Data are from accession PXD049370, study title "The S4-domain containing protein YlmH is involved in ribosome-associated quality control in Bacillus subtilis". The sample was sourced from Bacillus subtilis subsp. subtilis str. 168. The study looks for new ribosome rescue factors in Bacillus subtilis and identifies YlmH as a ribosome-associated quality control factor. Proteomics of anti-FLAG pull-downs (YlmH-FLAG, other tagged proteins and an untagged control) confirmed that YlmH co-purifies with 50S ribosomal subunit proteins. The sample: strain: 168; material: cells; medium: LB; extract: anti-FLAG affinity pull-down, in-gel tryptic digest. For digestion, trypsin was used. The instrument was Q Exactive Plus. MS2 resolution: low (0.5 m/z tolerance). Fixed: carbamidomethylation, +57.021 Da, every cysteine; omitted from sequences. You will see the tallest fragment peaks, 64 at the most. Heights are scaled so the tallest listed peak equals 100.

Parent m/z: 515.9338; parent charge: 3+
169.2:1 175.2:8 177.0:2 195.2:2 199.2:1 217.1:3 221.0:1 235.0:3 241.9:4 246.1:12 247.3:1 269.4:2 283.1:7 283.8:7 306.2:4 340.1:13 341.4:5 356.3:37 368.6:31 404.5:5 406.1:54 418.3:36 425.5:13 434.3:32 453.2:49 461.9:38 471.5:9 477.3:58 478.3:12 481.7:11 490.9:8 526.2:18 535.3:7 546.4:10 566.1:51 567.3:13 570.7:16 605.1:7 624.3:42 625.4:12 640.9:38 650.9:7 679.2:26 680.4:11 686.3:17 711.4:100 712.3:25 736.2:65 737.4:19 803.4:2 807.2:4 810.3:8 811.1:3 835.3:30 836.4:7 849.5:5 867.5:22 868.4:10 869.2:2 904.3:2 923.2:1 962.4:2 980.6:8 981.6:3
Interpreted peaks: 175.2 -> y1, 246.1 -> y2, 406.1 -> y3, 477.3 -> y4, 624.3 -> y5, 711.4 -> y6, 356.3 -> y6++, 810.3 -> y7, 867.5 -> y8, 434.3 -> y8++, 980.6 -> y9, 490.9 -> y9++, 453.2 -> b5, 566.1 -> b6, 679.2 -> b7, 340.1 -> b7++, 736.2 -> b8, 368.6 -> b8++, 835.3 -> b9, 418.3 -> b9++, 461.9 -> b10++, 535.3 -> b11++, 570.7 -> b12++, 650.9 -> b13++, 686.3 -> b14++, 962.4 -> y9-H2O, 481.7 -> y9-H2O++, 526.2 -> b11-H2O++, 478.3 -> y4 isotope, 567.3 -> b6 isotope, 625.4 -> y5 isotope, 680.4 -> b7 isotope, 712.3 -> y6 isotope, 737.4 -> b8 isotope, 811.1 -> y7 isotope, 836.4 -> b9 isotope, 868.4 -> y8 isotope, 981.6 -> y9 isotope
First choice: (+26)-LGANAILGVSM(ox)ACAR
ID confidence: moderate, 80%